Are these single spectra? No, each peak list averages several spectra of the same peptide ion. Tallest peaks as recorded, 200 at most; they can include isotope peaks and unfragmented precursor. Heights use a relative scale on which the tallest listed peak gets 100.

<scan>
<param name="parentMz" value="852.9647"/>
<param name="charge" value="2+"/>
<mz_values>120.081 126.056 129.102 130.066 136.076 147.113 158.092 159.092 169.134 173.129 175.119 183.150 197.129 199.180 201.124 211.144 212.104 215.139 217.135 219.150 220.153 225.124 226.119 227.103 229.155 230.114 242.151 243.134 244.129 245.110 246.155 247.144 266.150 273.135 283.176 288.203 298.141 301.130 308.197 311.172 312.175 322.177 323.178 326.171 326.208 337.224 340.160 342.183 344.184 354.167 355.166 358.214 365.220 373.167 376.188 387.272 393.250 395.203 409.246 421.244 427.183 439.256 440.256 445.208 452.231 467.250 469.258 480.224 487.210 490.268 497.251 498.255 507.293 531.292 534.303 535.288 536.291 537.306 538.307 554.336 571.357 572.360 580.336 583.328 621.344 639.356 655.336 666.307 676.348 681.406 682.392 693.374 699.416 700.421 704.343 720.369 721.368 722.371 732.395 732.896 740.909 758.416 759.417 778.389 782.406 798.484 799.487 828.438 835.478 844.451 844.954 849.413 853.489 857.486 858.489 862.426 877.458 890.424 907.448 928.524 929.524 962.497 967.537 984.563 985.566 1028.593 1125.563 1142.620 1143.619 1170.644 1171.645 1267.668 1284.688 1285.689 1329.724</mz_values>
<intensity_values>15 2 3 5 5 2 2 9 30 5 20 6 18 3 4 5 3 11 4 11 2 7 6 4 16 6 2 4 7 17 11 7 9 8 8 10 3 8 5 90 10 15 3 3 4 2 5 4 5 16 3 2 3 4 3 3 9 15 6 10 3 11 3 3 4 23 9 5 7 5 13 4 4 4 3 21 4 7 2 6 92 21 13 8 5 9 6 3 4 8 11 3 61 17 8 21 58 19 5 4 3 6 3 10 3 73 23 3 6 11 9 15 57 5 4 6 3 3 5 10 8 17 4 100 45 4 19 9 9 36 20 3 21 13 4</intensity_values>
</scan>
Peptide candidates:
1. E(pyro)LPVNWWVQPSVIR (99%)
Monoisotopic mass: 1703.9148 Da; Share of listed intensity explained: 61%; Protein's organism: Escherichia coli
Fragment assignments: y1 = 175.119, y2 = 288.203, y3 = 387.272, y5 = 571.357, y6 = 699.416, y7 = 798.484, y8 = 984.563, y9 = 1170.644, y10 = 1284.688, y12^2 = 740.909, b2 = 225.124, b3 = 322.177, b4 = 421.244, b5 = 535.288, b6 = 721.368, b7 = 907.448, y1-NH3 = 158.092, y5-NH3 = 554.336, y6-H2O = 681.406, y6-NH3 = 682.392, y8-NH3 = 967.537, y10-NH3 = 1267.668, y12-NH3^2 = 732.395, b6-NH3 = 704.343, b7-NH3 = 890.424, a2 = 197.129, a4 = 393.250, a5 = 507.293, a6 = 693.374, prec-NH3^2 = 844.451, internal LP-CO = 183.150, internal LP = 211.144, internal QP = 226.119, internal NW-CO = 273.135, internal NW = 301.130, internal PVN = 311.172, internal WW = 373.167, internal NWW = 487.210, internal PVNW = 497.251, internal PVNWWV = 782.406, Imm-W = 159.092, internal PVN+i = 312.175, b3+i = 323.178, internal PVNW+i = 498.255, b5+i = 536.291, y5+i = 572.360, y6+i = 700.421, b6+i = 722.371, y12-NH3^2+i = 732.896, y7+i = 799.487, prec-NH3^2+i = 844.954, y8+i = 985.566, y9+i = 1171.645, y10+i = 1285.689

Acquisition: The analysed material came from Escherichia coli. Acquired with HCD fragmentation.